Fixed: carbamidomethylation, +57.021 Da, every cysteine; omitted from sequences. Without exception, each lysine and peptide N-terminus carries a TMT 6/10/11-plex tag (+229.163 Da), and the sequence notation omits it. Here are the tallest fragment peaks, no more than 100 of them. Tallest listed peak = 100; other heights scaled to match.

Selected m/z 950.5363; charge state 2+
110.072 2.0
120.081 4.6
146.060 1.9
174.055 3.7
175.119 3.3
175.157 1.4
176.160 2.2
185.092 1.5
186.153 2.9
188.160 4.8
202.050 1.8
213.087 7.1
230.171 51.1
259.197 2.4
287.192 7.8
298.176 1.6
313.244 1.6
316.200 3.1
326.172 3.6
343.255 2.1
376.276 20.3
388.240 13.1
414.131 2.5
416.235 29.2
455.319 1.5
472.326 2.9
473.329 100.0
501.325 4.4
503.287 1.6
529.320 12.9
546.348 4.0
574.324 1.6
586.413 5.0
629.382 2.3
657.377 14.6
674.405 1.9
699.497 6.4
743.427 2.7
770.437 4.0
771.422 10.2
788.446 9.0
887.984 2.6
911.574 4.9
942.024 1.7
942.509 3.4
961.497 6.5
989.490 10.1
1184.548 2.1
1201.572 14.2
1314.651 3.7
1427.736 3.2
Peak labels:
  376.276 y1
  473.329 y2
  586.413 y3
  699.497 y4
  911.574 y6
  287.192 b1
  416.235 b2
  529.320 b3
  657.377 b4
  771.422 b5
  989.490 b6
  1201.572 b8
  1314.651 b9
  1427.736 b10
  455.319 y2-H2O
  1184.548 b8-NH3
  259.197 a1
  388.240 a2
  501.325 a3
  629.382 a4
  743.427 a5
  961.497 a6
  942.024 parent-NH3++
  185.092 int PD-CO
  213.087 int PD
  326.172 int PDL
  230.171 whole tag
Suggested sequence: GELQNW[Dioxidation]PDLLPK, 0.90
Modified residues: dioxidation on W6 | Calculated monoisotopic mass: 1899.0508 Da | Error: +3.8 ppm | Matched intensity: 83% | Cleavages seen: 10 of 11 | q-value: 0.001 | From protein: Transportin-1 (Tnpo1, Q8BFY9) | Location: 129-140 | Neutral mass: 1899.058 Da | Residues the ladder does not order: P7-D8

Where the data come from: Sample from Mus musculus. Recorded for this sample: strain: C57BL/6 background; material: tibialis anterior muscle; health: mixed: healthy and Duchenne muscular dystrophy models; multiplexed genotypes: wild type, mdx, mdx52 (3 mice each); fraction: IEF fraction 36. Digested with trypsin. Acquisition details: instrument Q Exactive, fragmentation HCD.